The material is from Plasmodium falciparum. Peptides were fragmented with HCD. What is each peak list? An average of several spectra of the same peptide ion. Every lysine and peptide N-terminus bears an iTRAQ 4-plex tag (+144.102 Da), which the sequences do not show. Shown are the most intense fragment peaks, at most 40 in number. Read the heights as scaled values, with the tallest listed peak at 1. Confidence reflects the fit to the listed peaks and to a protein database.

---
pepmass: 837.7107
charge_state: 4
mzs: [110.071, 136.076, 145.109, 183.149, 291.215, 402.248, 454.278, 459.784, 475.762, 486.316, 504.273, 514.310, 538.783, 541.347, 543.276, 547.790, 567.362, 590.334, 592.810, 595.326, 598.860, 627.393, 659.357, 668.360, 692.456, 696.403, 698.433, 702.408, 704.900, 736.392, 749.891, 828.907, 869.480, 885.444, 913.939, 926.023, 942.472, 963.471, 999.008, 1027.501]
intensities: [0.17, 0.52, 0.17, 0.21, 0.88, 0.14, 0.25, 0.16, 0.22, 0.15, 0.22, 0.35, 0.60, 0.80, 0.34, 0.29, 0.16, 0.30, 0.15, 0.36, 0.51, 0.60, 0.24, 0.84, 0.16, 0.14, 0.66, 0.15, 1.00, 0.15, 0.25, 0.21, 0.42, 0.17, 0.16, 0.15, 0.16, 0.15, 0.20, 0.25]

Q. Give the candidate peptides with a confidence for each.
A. {"QQLIAHNGSIQYISEIPDDLKELYK": "near certain, 99%"}

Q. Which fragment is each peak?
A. H immonium 110.071; Y immonium 136.076; whole tag 145.109; y1 291.215; internal KE 402.248; y2 454.278; a3 486.316; b3 514.310; b9-NH3²⁺ 538.783; y6²⁺ 541.347; y3 567.362; b10-NH3²⁺ 595.326; y7²⁺ 598.860; b4 627.393; b11-NH3²⁺ 659.357; y4 696.403; b5 698.433; y9²⁺ 704.900; y12²⁺ 869.480; y13²⁺ 926.023

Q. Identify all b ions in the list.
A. b3, b4 and b5.

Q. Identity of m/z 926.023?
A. The ion y13²⁺ gives the peak at m/z 926.023; it corresponds to the last 13 residues (ISEIPDDLKELYK), charge 2+.